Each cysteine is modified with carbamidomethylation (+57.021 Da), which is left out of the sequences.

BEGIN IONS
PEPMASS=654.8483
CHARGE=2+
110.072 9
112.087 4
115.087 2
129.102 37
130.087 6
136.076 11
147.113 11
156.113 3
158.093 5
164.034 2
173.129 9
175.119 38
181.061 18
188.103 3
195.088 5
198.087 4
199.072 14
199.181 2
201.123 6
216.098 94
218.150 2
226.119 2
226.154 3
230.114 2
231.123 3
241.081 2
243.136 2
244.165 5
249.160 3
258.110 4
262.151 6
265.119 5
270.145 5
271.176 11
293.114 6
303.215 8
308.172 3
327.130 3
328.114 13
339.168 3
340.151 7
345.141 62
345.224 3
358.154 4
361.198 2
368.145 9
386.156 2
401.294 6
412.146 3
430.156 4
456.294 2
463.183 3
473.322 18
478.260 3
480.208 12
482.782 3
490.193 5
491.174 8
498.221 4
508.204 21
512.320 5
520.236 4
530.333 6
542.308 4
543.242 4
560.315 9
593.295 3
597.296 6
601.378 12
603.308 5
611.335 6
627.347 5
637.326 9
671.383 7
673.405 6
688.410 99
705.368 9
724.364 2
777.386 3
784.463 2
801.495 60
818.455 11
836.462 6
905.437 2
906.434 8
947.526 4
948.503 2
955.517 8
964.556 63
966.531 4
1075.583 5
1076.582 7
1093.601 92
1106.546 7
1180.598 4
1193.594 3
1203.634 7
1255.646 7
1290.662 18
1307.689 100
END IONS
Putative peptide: SQEYISQGLRK
Posterior probability: 99%
Modifications: none
Chemical formula: C56H93N17O19
Cleavages seen: 9 of 10
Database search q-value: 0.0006
Species: Brachypodium distachyon
Stretches of unproven order: G8-L9
Explained peaks: 112.087 -> Imm-R-NH3 | 129.102 -> y1-H2O+ | 130.087 -> y1-NH3+ | 136.076 -> Imm-Y | 147.113 -> y1+ | 173.129 -> internal IS-CO | 188.103 -> a2+ | 198.087 -> b2-H2O+ | 199.072 -> b2-NH3+ | 201.123 -> internal IS | 216.098 -> b2+ | 230.114 -> internal QE-CO | 258.110 -> internal QE | 265.119 -> internal EY-CO | 293.114 -> internal EY | 303.215 -> y2+ | 327.130 -> b3-H2O+ | 328.114 -> b3-NH3+ | 345.141 -> b3+ | 456.294 -> y4-NH3+ | 473.322 -> y4+ | 480.208 -> a4+ | 482.782 -> y8++ | 490.193 -> b4-H2O+ | 491.174 -> b4-NH3+ | 508.204 -> b4+ | 601.378 -> y5+ | 611.335 -> y10++ | 671.383 -> y6-NH3+ | 688.410 -> y6+ | 784.463 -> y7-NH3+ | 801.495 -> y7+ | 947.526 -> y8-NH3+ | 964.556 -> y8+ | 1075.583 -> y9-H2O+ | 1076.582 -> y9-NH3+ | 1093.601 -> y9+

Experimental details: Sample from Brachypodium distachyon. Sample conditions: material: leaf; health: healthy; extract: co-immunoprecipitation eluate, in-gel trypsin digest. The digestion used trypsin. Measurements were performed with Q Exactive HF as the instrument. Processing: isotope clusters collapsed and converted to charge 1; other peaks left as measured.